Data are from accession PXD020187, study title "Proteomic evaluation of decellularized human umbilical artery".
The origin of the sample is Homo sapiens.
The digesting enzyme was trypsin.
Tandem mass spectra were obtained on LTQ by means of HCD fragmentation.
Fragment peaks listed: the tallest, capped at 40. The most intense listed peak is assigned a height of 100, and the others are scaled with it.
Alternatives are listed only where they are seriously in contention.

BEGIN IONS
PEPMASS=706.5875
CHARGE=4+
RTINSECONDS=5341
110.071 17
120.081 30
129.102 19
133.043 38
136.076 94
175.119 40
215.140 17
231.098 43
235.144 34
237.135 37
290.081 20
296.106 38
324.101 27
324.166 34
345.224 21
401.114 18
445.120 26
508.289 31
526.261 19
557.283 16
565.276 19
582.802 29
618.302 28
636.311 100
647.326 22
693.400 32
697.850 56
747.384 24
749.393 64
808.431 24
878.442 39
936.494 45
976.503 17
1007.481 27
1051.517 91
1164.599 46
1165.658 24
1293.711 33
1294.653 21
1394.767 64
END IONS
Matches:
- VHSPSGALEEC[+57.0215]YVTEIDQDK[+57.0215]YAVR [75%]
- something unlisted [25%]
Measured neutral mass: 2822.321 Da
Peak identities:
y1: 175.119
y3: 345.224
y4: 508.289
y5: 693.400
y6: 808.431
y7: 936.494
y8: 1051.517
y8²⁺: 526.261
y9: 1164.599
y9²⁺: 582.802
y10²⁺: 647.326
y11²⁺: 697.850
y12²⁺: 747.384
b2: 237.135
b3: 324.166
b6: 565.276
b7: 636.311
b8: 749.393
b9: 878.442
b10: 1007.481
b7-H2O: 618.302
int(TE): 231.098
int(EC[+57.0215]): 290.081
int(C[+57.0215]Y-CO): 296.106
int(C[+57.0215]Y): 324.101
imm. H: 110.071
imm. C(cam): 133.043
imm. Y: 136.076